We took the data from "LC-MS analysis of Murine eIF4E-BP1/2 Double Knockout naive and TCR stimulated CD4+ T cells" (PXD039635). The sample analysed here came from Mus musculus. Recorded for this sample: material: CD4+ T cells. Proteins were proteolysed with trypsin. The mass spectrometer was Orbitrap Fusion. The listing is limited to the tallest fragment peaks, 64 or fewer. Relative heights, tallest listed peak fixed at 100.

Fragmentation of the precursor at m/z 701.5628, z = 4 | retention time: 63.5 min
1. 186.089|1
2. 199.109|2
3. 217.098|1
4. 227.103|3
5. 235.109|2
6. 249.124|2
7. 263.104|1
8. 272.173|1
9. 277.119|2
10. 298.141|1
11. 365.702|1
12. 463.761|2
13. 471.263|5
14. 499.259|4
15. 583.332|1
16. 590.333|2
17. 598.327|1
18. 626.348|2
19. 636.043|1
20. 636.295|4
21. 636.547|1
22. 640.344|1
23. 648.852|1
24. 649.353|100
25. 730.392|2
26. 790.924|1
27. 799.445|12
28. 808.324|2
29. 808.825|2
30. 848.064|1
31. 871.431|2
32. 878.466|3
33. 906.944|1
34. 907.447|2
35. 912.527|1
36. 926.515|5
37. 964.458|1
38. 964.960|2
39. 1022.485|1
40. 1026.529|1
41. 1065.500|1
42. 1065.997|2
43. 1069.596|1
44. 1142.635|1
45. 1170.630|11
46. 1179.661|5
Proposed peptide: FDPEANSDDAC(cm)TYHPGVPVFHDALK
Est. probability: 0.90
Competing matches: none
Modified residues: carboxymethylation on C11; Molecular formula: C124H175N31O42S; Calculated mass: 2802.2232 Da; Precursor error: -0.4 ppm; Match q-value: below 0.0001; Source protein: Cysteine and histidine-rich domain-containing protein 1 (Chordc1, Q9D1P4); Protein positions: 14-38; Order not fixed by the main ion series: F1-D2, P3-N6, S7-D8, T12-H14, P15-V17, P18-V19, F20-K25
Fragment matches: a2 = 235.11 | b2 = 263.10 | y6(2+) = 365.70 | y8(2+) = 463.76 | y11(2+) = 590.33 | y23(4+) = 636.04 | y6 = 730.39 | y14(2+) = 790.92 | y15(2+) = 871.43 | y16(2+) = 906.94 | y16(2+) 13C = 907.45 | y8 = 926.52 | y17(2+) = 964.46 | y17(2+) 13C = 964.96 | y19(2+) = 1065.50 | y19(2+) 13C = 1066.00 | y11 = 1179.66